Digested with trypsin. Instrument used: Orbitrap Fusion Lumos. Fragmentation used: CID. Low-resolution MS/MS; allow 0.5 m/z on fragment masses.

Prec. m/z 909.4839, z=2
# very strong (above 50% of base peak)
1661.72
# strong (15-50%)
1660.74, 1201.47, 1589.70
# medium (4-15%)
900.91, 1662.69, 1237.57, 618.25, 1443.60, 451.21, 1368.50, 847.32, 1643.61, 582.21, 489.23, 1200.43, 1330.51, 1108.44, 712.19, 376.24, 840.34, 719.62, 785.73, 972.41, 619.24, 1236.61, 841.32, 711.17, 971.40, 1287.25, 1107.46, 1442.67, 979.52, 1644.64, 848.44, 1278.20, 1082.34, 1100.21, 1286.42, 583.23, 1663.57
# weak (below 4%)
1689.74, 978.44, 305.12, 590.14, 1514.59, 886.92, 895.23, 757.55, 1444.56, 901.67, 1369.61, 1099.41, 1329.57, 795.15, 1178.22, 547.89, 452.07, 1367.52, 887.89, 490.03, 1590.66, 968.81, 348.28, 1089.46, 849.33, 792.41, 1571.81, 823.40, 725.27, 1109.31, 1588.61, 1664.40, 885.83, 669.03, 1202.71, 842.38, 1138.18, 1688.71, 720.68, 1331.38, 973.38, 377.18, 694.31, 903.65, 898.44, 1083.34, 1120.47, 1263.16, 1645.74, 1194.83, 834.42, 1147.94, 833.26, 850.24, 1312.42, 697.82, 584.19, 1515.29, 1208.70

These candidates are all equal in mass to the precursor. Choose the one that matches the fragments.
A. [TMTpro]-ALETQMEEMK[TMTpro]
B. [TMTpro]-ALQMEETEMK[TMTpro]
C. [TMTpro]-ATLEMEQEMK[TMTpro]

A
The counts of b and y ions that match are 18 for A, 11 for B and 14 for C.

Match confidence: very high, 99%
Fragment assignments: 618.25 (b3) | 451.21 (y1) | 847.32 (b5) | 582.21 (y2) | 489.23 (b2) | 1200.43 (y7) | 376.24 (b1) | 840.34 (y4) | 619.24 (b3 13C) | 1236.61 (b8) | 711.17 (y3) | 971.40 (y5) | 1107.46 (b7) | 1442.67 (y9) | 848.44 (b5 13C) | 1082.34 (y6-17) | 583.23 (y2 13C) | 978.44 (b6) | 590.14 (a3) | 1099.41 (y6) | 1329.57 (y8) | 452.07 (y1 13C) | 1367.52 (b9) | 348.28 (a1) | 1089.46 (b7-18) | 377.18 (b1 13C) | 1083.34 (y6-17 13C)